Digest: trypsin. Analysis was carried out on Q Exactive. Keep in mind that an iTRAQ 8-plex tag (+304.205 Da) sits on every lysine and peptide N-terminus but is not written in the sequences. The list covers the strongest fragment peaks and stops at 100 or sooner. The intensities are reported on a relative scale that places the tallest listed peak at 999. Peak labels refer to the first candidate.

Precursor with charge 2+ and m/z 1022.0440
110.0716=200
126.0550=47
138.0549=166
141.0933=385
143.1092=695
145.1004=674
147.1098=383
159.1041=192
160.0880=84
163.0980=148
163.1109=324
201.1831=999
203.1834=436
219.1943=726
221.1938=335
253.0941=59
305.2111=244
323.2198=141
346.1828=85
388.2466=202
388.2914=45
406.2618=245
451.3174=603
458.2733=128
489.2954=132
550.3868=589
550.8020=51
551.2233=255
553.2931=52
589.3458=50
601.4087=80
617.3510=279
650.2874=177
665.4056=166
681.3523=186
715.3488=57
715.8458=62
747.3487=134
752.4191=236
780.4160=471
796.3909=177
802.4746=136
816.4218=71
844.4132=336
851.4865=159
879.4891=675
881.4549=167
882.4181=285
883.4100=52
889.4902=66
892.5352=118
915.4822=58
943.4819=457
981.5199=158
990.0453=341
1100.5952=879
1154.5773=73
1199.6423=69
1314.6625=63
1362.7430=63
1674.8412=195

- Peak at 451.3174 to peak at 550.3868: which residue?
  The gap amounts to 99.0694; the matching residue is valine (V) at residue mass 99.0684.

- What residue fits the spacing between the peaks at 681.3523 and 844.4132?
  For a gap of 163.0609, the match is tyrosine (Y), with residue mass 163.0633.

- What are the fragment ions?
  y1 (451.3174), y2 (550.3868), y3 (665.4056), y4 (802.4746), y5 (889.4902), y7 (1100.5952), y7 2+ (550.8020), y9 (1362.7430), b1 (406.2618), b2 (553.2931), b3 (681.3523), b4 (844.4132), b5 (943.4819), b7 (1154.5773), b10 2+ (747.3487), b2-CH4SO (489.2954), b3-CH4SO (617.3510), b4-CH4SO (780.4160), b5-CH4SO (879.4891), b9-CH4SO (1314.6625), a4 (816.4218), a5 (915.4822), precursor-CH4SO 2+ (990.0453), int PNSHDV (650.2874), imm(H) (110.0716), whole tag (305.2111)

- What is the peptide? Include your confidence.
  1. TM[+15.9949]QYVPNSHDVK, 0.99

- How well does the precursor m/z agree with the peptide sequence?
  Referenced to the computed m/z of 1022.0431, the error is +0.9 ppm.

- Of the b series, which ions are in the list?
  b1, b2, b3, b4, b5, b7 and b10.

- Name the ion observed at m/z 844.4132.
  The identity of the m/z 844.4132 peak is b4: the first 4 residues (TMQY), charge 1+.

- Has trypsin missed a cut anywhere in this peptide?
  There are none.